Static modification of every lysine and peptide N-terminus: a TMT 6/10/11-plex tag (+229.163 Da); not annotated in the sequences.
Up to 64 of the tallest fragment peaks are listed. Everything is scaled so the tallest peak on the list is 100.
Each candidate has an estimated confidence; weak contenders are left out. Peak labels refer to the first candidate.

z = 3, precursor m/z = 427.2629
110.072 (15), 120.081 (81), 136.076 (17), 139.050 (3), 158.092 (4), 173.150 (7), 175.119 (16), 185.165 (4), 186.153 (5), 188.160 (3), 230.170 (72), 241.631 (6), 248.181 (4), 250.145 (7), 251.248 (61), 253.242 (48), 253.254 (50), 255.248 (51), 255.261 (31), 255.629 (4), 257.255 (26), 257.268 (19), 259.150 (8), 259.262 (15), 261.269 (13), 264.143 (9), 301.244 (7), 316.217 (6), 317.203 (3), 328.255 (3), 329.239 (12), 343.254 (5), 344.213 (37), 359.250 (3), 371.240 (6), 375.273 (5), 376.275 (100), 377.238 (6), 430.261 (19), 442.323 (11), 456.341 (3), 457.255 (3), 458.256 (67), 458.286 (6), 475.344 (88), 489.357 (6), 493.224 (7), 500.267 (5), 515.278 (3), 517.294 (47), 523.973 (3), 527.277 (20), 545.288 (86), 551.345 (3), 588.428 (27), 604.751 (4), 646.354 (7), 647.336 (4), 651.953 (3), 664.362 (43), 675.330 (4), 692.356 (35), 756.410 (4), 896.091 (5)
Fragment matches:
mz,ion
376.28,y1 +K
475.34,y2 +V
588.43,y3 +L
344.21,b1 +N
458.26,b2 +N
545.29,b3 +S
692.36,b4 +F
359.25,y1-NH3
527.28,b3-H2O
675.33,b4-NH3
316.22,a1
430.26,a2
517.29,a3
664.36,a4
120.08,immonium F
230.17,cleaved tag
Candidates:
  NNSFLVK (secure)
PTMs: only the fixed ones
Precursor error: -2.6 ppm
Explained intensity: 57%
Backbone bonds with an ion: 6 of 6
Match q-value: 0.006
Observed mass: 1278.767 Da
Stretches of unproven order: none

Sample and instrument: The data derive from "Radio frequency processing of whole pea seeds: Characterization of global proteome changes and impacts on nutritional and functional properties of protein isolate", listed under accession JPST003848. The biological material was derived from Lathyrus oleraceus subsp. oleraceus. Yellow pea seeds were treated with radio frequency processing and the protein isolate was analysed by TMT-labelled global proteomics. Runs are fractions of two TMT plexes; the mixed conditions are labelled within each run. Sample conditions: material: seed protein isolate. The digestion used trypsin. The mass spectrometer was Q Exactive.